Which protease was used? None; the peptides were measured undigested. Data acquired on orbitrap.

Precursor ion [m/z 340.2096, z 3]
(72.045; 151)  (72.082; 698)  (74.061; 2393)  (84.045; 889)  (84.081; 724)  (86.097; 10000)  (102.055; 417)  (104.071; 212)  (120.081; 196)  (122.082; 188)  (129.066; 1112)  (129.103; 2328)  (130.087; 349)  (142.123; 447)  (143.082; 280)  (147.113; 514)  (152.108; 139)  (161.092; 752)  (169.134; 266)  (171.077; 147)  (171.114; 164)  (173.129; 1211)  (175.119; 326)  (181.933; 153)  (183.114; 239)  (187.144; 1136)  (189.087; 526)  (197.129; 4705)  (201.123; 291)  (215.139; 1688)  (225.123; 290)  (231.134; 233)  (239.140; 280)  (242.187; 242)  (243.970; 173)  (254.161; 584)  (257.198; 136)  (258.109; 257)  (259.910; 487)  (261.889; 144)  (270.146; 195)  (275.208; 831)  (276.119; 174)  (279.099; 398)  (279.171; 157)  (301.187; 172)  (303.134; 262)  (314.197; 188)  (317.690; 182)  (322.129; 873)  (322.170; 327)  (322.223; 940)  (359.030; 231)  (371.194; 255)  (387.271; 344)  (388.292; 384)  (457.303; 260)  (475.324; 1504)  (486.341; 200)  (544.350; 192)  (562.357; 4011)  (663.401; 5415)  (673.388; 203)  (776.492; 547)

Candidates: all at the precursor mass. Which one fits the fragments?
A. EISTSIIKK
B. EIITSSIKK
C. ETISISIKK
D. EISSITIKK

Result: B, EIITSSIKK.

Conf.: 99%
Fragment assignments: {"147.113": "y1", "74.061": "y1++", "275.208": "y2", "388.292": "y3", "475.324": "y4", "562.357": "y5", "663.401": "y6", "776.492": "y7", "129.103": "y1-H2O", "130.087": "y1-NH3", "257.198": "y2-H2O", "544.350": "y5-H2O", "225.123": "b2-H2O", "102.055": "a1", "215.139": "a2", "161.092": "internal TS-CO", "171.077": "internal TS-H2O", "173.129": "internal SI-CO", "183.114": "internal SI-H2O", "189.087": "internal TS", "201.123": "internal SI", "242.187": "internal IK", "258.109": "internal TSS-H2O", "276.119": "internal TSS", "84.045": "Imm-E-H2O", "84.081": "Imm-K-NH3", "86.097": "Imm-L/I"}